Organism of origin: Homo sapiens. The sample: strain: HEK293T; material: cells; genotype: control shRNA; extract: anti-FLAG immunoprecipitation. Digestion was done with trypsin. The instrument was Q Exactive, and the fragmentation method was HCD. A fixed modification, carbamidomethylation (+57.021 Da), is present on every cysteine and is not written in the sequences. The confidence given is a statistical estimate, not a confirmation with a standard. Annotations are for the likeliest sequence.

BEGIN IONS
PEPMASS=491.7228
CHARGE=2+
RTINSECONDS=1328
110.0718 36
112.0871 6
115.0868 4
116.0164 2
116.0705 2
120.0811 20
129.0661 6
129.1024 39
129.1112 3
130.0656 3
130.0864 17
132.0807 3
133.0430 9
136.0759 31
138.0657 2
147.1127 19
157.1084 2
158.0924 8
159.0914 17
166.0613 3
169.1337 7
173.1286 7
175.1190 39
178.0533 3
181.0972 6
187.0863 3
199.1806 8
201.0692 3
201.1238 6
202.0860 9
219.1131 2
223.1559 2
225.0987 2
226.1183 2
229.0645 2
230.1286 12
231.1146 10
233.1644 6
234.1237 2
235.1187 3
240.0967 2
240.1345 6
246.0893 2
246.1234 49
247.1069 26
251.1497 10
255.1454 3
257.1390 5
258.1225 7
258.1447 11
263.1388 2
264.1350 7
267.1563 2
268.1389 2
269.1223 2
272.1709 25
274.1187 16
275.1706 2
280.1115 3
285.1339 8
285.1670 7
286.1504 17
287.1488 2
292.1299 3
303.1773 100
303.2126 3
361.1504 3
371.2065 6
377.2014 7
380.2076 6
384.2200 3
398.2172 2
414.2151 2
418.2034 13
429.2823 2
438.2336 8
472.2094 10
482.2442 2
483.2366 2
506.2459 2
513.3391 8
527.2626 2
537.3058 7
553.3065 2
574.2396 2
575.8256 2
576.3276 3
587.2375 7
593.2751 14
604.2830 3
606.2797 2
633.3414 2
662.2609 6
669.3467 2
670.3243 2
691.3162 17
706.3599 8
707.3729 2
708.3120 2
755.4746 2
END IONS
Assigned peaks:
175.1190: y1 +R
303.1773: y2 +Q
418.2034: y3 +D
604.2830: y4 +W
691.3162: y5 +S
292.1299: b2 +QY
157.1084: y1-H2O
158.0924: y1-NH3
285.1670: y2-H2O
286.1504: y2-NH3
274.1187: b2-H2O
361.1504: b3-H2O
662.2609: b5-H2O
264.1350: a2
112.0871: Imm-R-NH3
136.0759: Imm-Y
159.0914: Imm-W
Likeliest peptide: QYSWDQR
How sure: secure, 99%
Modifications: none
Formula: C43H59N13O14
Error: +0.6 ppm
Intensity explained: 34%
Backbone bonds with an ion: 5 of 6
From protein: Protein XRP2 (RP2, O75695)
Position in protein: 26-32
Neutral mass: 981.431 Da